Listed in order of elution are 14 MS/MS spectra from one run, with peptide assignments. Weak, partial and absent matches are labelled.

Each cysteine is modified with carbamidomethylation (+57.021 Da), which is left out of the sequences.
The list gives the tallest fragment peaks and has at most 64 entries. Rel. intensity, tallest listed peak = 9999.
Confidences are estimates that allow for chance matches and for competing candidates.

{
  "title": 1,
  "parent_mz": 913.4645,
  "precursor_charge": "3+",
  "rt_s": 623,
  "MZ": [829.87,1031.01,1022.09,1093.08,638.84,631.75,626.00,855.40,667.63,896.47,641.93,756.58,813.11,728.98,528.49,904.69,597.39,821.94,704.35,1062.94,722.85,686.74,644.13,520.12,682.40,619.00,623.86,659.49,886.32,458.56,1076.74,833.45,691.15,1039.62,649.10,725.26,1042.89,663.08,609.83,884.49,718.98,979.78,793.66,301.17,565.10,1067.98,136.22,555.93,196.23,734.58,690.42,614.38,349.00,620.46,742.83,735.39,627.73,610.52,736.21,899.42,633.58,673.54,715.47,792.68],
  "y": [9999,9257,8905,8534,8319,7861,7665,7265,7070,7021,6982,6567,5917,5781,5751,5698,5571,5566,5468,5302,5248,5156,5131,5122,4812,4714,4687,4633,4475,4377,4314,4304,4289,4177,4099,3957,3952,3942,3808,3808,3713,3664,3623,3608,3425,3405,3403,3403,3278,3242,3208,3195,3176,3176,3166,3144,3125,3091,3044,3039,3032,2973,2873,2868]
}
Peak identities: none
Rank 1: no confident match

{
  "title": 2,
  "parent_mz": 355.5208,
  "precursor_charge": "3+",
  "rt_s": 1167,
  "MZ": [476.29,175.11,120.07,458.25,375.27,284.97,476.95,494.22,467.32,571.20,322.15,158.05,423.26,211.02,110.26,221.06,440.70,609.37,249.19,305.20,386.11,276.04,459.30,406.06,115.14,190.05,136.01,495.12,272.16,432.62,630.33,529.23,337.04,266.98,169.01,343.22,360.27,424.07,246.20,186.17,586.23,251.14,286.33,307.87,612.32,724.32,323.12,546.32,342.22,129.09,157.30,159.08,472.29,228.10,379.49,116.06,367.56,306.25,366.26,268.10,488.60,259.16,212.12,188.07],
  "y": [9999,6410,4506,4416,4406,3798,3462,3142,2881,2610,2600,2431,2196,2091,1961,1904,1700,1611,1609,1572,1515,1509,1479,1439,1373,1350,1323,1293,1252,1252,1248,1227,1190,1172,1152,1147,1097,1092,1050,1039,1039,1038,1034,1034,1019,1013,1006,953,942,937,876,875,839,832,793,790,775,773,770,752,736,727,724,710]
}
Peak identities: 120.07 is immonium F, 158.05 is y1-NH3, 175.11 is y1, 286.33 is b5++, 305.20 is y5++ or y2-NH3, 322.15 is y2, 423.26 is y3, 440.70 is y7++, 476.29 is y8++, 494.22 is y4, 495.12 is y4 13C, 571.20 is b5, 609.37 is y5, 724.32 is y6
Rank 1: IARDDATFR
Confidence: 0.99
Theoretical neutral mass: 1063.5411 Da
Cleavages seen: 8 of 8
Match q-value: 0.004

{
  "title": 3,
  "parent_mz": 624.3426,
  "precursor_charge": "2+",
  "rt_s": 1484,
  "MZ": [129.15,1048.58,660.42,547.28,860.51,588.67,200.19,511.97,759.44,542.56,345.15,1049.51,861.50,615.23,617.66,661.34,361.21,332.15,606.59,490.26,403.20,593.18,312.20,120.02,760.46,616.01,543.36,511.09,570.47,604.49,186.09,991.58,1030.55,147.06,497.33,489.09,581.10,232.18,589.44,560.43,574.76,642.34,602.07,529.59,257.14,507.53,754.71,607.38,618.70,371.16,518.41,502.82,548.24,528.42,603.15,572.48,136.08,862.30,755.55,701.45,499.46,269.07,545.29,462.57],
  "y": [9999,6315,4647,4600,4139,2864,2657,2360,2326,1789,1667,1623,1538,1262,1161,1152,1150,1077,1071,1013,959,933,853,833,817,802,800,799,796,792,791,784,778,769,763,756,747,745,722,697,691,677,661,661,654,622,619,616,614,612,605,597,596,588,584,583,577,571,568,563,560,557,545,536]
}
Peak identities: none
Rank 1: unassigned

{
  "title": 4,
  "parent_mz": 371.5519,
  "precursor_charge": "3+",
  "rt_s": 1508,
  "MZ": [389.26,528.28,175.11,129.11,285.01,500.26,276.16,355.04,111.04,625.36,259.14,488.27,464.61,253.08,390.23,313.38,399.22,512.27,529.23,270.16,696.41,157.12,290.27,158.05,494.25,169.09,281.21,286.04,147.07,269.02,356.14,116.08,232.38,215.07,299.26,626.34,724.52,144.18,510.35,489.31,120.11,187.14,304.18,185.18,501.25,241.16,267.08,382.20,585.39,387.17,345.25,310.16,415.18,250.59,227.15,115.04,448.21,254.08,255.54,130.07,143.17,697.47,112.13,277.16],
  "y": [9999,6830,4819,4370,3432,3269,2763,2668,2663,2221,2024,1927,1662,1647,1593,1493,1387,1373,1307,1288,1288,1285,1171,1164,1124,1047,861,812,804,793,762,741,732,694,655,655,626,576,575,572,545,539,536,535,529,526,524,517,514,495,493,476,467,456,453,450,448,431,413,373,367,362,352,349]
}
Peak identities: 157.12 is y1-H2O, 175.11 is y1, 253.08 is b2-NH3, 259.14 is y2-NH3, 270.16 is b2, 276.16 is y2, 313.38 is b5++, 382.20 is b3-NH3, 389.26 is y3, 390.23 is y3 13C, 399.22 is b3, 488.27 is y4, 489.31 is y4 13C, 500.26 is y8++, 528.28 is b4, 529.23 is b4 13C, 585.39 is y5, 625.36 is b5, 626.34 is b5 13C, 696.41 is y6-H2O or a6, 724.52 is b6
Rank 1: IREEPVITR
Confidence: 0.99
Theoretical neutral mass: 1111.6350 Da
Cleavages seen: 8 of 8
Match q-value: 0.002

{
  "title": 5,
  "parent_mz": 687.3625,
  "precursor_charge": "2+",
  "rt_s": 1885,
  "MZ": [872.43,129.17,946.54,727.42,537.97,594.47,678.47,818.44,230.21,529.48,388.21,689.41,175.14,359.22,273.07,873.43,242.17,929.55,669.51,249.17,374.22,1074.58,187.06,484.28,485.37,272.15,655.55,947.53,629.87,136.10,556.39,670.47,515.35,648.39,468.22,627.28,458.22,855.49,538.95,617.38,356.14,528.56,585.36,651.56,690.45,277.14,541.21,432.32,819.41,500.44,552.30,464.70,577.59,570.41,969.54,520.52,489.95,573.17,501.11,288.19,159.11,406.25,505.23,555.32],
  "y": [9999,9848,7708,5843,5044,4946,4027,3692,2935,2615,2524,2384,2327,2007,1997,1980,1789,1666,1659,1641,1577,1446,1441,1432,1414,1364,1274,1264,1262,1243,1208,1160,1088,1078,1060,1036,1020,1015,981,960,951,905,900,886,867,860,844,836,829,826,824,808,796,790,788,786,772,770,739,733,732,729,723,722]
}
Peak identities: 159.11 is a2, 175.14 is y1, 187.06 is b2, 272.15 is a3, 288.19 is y2, 359.22 is y3, 458.22 is y4, 529.48 is y5, 537.97 is y9++, 556.39 is b5, 594.47 is y10++, 678.47 is p-H2O++, 689.41 is y6, 690.45 is y6 13C, 818.44 is y7, 819.41 is y7 13C, 946.54 is y8, 947.53 is y8 13C, 1074.58 is y9
Rank 1: GELKQECAVALR
Confidence: 0.99
Theoretical neutral mass: 1372.7133 Da
Cleavages seen: 10 of 11
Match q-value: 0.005

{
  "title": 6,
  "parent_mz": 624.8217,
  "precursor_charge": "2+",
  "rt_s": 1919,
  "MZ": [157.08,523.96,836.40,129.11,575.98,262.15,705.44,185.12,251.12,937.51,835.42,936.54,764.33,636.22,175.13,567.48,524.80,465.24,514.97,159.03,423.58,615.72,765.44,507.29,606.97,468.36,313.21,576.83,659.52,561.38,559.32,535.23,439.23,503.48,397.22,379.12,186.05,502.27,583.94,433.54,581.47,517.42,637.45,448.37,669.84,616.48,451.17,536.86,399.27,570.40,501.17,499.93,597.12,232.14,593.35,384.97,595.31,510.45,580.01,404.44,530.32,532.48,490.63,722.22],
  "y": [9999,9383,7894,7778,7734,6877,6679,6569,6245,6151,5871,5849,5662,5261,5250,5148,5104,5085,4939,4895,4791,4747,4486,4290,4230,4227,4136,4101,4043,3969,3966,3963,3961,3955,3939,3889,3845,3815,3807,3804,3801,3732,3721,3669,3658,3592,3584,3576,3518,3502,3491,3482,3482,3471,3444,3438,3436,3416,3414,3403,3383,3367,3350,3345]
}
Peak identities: 157.08 is a2 or y1-H2O, 175.13 is y1, 185.12 is b2, 232.14 is y2, 313.21 is b3, 379.12 is y3, 397.22 is b4-NH3, 507.29 is y4, 615.72 is p-H2O++, 636.22 is y5, 764.33 is y6, 835.42 is y7, 936.54 is y8
Rank 1: ALQTAQEQFGR
Confidence: 0.99
Theoretical neutral mass: 1247.6258 Da
Cleavages seen: 9 of 10
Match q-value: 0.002
Protein: Heme chaperone HemW (hemW, A0ABU5LUP0)
Protein positions: 152-162

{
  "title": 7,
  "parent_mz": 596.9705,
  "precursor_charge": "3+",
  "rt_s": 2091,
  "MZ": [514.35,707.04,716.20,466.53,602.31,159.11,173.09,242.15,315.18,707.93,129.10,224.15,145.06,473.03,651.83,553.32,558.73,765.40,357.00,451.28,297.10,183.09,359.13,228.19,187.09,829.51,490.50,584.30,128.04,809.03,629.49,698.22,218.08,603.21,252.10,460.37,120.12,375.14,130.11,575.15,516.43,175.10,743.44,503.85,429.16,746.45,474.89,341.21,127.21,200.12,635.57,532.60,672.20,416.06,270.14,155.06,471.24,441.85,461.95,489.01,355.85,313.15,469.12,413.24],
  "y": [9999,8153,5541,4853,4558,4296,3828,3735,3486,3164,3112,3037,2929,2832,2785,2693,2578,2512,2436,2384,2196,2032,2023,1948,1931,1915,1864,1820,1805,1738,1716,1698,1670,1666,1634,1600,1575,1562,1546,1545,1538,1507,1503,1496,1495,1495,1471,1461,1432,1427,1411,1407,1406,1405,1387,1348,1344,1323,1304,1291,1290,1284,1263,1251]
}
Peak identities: none
Rank 1: no peptide assigned

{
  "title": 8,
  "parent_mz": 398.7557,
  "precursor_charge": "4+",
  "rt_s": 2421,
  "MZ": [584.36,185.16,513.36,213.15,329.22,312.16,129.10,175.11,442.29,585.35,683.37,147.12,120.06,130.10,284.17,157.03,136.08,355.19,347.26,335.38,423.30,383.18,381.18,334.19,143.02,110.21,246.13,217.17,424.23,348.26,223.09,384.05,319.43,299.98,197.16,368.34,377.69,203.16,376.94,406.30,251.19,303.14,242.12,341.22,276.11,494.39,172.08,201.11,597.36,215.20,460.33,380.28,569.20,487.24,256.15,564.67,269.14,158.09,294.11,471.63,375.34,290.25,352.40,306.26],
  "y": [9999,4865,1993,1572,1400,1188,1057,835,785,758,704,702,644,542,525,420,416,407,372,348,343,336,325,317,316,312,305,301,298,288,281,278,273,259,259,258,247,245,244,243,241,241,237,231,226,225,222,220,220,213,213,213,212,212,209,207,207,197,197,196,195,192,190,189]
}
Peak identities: none
Rank 1: none found

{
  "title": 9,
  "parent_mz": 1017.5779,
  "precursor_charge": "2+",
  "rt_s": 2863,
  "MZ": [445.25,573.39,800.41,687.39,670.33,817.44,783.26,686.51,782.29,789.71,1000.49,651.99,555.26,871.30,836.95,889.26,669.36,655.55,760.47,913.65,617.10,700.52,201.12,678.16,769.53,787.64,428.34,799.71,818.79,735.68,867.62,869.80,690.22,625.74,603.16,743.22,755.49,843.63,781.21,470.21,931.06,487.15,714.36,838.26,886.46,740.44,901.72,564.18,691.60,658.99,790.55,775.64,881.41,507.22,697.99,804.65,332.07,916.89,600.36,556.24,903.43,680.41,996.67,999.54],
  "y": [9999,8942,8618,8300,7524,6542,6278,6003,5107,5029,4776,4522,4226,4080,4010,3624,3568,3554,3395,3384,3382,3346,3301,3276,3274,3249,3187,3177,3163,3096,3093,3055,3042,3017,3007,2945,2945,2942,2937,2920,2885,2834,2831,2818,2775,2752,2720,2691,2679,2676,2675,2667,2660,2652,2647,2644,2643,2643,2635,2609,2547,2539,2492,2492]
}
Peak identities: none
Rank 1: none found

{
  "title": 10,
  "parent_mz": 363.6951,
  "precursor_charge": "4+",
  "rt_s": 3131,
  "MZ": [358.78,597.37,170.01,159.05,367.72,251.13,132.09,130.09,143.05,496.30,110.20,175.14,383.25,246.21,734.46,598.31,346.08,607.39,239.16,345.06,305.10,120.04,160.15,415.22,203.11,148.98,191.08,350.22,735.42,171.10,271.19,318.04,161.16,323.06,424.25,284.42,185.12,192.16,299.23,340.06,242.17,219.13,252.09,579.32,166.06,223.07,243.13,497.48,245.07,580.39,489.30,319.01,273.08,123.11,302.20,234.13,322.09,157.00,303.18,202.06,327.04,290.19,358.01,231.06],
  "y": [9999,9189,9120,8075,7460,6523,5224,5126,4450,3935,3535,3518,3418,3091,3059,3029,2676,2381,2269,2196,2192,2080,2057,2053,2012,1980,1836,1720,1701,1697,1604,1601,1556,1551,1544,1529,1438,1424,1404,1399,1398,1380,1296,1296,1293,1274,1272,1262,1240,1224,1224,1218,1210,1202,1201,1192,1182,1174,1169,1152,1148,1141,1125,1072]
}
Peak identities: 110.20 is immonium H, 159.05 is immonium W, 175.14 is y1, 246.21 is y2, 367.72 is y6++, 383.25 is y3, 424.25 is y7++, 496.30 is y4, 497.48 is y4 13C, 579.32 is y5-H2O, 597.37 is y5, 598.31 is y5 13C, 734.46 is y6, 735.42 is y6 13C
Rank 1: WTSMVLHTLHAR
Confidence: 0.98
Theoretical neutral mass: 1450.7503 Da
Cleavages seen: 7 of 11
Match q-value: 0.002
Protein: Helix-turn-helix transcriptional regulator (N4G62_12675, A0ABU5LSH0)
Protein positions: 27-38

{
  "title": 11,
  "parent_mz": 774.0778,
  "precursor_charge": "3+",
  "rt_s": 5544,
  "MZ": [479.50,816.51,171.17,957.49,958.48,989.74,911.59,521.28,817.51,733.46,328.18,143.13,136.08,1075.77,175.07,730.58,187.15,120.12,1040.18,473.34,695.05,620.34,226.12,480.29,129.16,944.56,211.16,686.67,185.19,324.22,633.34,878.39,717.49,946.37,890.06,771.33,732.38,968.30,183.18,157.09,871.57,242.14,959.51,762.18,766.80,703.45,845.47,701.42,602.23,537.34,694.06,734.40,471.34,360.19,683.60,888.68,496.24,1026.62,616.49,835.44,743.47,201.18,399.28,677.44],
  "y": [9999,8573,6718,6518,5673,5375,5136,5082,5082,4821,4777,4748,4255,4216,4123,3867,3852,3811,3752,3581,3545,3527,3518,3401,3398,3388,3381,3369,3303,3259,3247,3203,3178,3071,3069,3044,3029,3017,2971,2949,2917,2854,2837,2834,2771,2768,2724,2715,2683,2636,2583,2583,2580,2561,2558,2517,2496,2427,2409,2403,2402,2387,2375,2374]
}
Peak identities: 120.12 is immonium F, 143.13 is a2, 157.09 is y1-H2O, 171.17 is b2, 175.07 is y1, 242.14 is b3, 360.19 is y3, 473.34 is y4, 537.34 is b11++, 602.23 is y5, 694.06 is y19+++, 730.58 is y6, 888.68 is y16++, 946.37 is y17++, 989.74 is y18++, 1040.18 is y19++, 1075.77 is y20++
Rank 1: GLATSDETVAKVEAFAQELGKR
Confidence: 0.98
Theoretical neutral mass: 2319.2070 Da
Cleavages seen: 11 of 21
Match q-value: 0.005
Protein: 3-hydroxybutyryl-CoA dehydrogenase (NS319_00265, A0A147I9C3)
Protein positions: 154-175

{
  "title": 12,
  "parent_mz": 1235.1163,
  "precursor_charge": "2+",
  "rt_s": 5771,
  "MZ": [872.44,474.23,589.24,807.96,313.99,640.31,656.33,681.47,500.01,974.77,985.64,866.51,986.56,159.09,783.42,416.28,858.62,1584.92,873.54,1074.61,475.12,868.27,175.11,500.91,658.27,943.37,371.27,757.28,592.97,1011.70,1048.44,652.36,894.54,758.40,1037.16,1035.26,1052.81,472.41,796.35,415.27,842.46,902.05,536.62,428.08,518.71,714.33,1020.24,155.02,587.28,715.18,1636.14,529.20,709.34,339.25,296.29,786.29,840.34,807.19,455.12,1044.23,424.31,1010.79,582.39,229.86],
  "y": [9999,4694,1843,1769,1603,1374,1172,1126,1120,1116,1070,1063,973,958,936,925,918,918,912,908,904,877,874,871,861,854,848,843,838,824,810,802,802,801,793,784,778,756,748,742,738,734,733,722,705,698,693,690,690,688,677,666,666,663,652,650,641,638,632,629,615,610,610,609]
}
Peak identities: 159.09 is immonium W, 175.11 is y1, 424.31 is b5-H2O, 474.23 is y4, 475.12 is y4 13C, 589.24 is y5, 786.29 is b8, 842.46 is y16++, 872.44 is y8, 873.54 is y8 13C, 985.64 is y9, 1584.92 is y15
Rank 1: GAPSEWSAVSVDGIQIPSVDPTTR
Confidence: 0.90
Theoretical neutral mass: 2468.2183 Da
Cleavages seen: 7 of 23
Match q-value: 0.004

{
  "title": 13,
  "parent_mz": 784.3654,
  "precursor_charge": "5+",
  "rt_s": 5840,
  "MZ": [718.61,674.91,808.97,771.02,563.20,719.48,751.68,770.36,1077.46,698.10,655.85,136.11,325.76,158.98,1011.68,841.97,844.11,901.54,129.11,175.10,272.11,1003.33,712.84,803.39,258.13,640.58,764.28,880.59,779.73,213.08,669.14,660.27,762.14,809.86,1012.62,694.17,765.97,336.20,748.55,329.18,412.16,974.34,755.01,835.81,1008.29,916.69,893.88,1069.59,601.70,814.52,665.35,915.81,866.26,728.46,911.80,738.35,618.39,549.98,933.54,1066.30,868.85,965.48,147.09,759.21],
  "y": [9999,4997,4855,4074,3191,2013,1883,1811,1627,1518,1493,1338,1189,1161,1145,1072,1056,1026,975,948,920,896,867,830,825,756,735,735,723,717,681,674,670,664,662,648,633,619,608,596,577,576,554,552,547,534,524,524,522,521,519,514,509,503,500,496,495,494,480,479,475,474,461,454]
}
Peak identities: none
Rank 1: no peptide assigned

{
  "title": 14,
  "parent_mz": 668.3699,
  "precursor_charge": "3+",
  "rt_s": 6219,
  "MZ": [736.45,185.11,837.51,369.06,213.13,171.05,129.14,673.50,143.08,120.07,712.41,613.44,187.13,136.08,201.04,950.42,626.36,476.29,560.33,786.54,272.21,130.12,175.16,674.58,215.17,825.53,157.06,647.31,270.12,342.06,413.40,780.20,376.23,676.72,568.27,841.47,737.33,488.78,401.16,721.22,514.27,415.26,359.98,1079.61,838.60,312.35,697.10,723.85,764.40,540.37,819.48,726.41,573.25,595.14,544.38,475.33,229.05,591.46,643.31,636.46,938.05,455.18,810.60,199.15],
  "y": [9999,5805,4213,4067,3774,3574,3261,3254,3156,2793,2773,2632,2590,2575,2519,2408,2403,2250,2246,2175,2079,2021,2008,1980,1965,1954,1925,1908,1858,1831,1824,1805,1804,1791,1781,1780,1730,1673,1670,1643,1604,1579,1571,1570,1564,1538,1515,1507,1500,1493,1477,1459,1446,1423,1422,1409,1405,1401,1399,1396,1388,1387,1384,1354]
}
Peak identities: 129.14 is y1-H2O, 136.08 is immonium Y, 185.11 is a2, 213.13 is b2, 312.35 is b3, 369.06 is b4 or y6++, 476.29 is y4, 540.37 is y9++, 613.44 is b6, 712.41 is b7, 736.45 is y6, 737.33 is y6 13C, 764.40 is b14++, 819.48 is y7-H2O, 825.53 is b8, 837.51 is y7, 838.60 is y7 13C, 950.42 is y8, 1079.61 is y9
Rank 1: VLVGDEVLVELTPYDLTK
Confidence: 0.99
Theoretical neutral mass: 2002.0874 Da
Cleavages seen: 10 of 17
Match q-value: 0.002

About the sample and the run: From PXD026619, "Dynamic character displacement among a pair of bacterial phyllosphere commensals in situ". Species listed for the study: Rhizobium sp. Leaf68 and Sphingomonas sp. Leaf257. Digest: trypsin. The spectra come from Orbitrap Fusion, and fragmentation was by HCD. Fragment tolerance: 0.5 m/z.